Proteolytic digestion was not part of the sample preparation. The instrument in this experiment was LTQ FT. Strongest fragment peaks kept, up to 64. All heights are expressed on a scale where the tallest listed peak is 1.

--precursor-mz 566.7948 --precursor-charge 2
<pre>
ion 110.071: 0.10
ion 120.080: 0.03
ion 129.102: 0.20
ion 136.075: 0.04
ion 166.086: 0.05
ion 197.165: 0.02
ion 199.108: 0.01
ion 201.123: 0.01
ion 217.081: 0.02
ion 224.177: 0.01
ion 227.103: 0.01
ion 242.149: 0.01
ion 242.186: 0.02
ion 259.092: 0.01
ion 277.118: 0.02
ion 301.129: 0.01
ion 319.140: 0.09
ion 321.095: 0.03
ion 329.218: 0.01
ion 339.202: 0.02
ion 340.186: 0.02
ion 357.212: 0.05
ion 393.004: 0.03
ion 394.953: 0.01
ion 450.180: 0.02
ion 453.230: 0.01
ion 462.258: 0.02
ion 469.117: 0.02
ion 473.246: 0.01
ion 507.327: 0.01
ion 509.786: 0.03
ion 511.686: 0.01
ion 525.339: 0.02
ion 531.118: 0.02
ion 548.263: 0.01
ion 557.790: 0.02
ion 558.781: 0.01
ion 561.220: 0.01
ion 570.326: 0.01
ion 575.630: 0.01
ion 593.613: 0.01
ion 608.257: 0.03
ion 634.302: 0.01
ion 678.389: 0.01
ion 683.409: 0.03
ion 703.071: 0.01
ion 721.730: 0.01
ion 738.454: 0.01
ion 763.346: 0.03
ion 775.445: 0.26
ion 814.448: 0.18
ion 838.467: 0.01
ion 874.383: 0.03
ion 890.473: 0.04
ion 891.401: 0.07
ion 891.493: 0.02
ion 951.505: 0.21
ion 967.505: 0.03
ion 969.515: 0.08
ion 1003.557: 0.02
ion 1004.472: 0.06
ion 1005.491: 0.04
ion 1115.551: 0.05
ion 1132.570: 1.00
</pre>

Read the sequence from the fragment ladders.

With m/z 566.7948 and charge 2+, the precursor has a neutral mass of 1131.575 Da.

y-ion series, C-terminus onward, starting at 19.018 (water plus a proton):
y2 319.140: +300.122 = a gap consistent with H + Y, or N + W
y3 450.180: +131.040 = M
y5 634.302: +184.122 = a gap consistent with A + L/I
y6 763.346: +129.044 = E
y7 891.401: +128.055 = Q
From the end of the y ladder to the whole peptide (MH+): 241.18 = a gap consistent with K + L/I

Series: b; read from: N-terminus; start: a proton (1.007):
b2 242.186: +241.179 = a gap consistent with K + L/I
b(n) 570.326: +328.140 = residues not identified by this step
b(n) 683.409: +113.083 = L/I
b(n) 814.448: +131.039 = M
b(n) 951.505: +137.057 = H
From the end of the b ladder to the whole peptide (MH+, less water): 163.07 = Y

Between the cleavages of b 570.326 and y 634.302, by the precursor mass: 71.04 = A

That gives [241.179]QEALMHY; these steps do not settle the rest. L is written for L/I.

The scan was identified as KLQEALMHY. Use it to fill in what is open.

241.179 Da is KL, whose residues add up to 241.179.
Its calculated mass is 1131.575 Da, and the precursor gives 1131.575.

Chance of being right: 99%
Peak labels: 110.071: Imm-H; 136.075: Imm-Y; 224.177: b2-H2O; 242.186: b2; 301.129: y2-H2O; 319.140: y2; 450.180: y3; 453.230: int. ALMH; 557.790: precursor-H2O(2+); 570.326: b5; 634.302: y5; 683.409: b6; 763.346: y6; 814.448: b7; 874.383: y7-NH3; 891.401: y7; 951.505: b8